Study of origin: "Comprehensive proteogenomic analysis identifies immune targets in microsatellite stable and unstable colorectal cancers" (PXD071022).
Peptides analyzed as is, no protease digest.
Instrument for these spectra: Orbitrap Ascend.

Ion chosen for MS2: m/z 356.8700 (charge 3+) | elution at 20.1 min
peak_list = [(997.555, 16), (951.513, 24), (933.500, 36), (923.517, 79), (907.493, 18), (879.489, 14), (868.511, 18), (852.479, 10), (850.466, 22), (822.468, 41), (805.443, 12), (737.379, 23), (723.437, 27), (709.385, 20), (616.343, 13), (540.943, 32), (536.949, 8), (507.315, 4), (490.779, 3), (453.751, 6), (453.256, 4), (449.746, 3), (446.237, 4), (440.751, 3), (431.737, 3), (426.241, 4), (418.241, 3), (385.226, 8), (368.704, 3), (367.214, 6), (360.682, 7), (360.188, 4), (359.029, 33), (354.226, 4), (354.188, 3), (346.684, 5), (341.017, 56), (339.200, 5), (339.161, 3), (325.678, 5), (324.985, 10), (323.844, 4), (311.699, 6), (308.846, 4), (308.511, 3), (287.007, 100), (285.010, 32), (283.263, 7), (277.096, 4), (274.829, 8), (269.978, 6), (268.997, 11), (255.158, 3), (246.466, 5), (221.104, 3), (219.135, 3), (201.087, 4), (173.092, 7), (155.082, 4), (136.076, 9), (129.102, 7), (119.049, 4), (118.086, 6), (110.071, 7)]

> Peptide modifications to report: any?
None to report.

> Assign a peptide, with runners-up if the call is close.
- AEHRRSLTV (98%)

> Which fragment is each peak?
y1 118.086; y2 219.135; y7 868.511; y8 997.555; b2 201.087; b5++ 325.678; b6 737.379; b7 850.466; b8 951.513; b6-H2O++ 360.188; b6-NH3++ 360.682; b8-H2O 933.500; a2 173.092; a6 709.385; a7 822.468; a8 923.517; Imm-H 110.071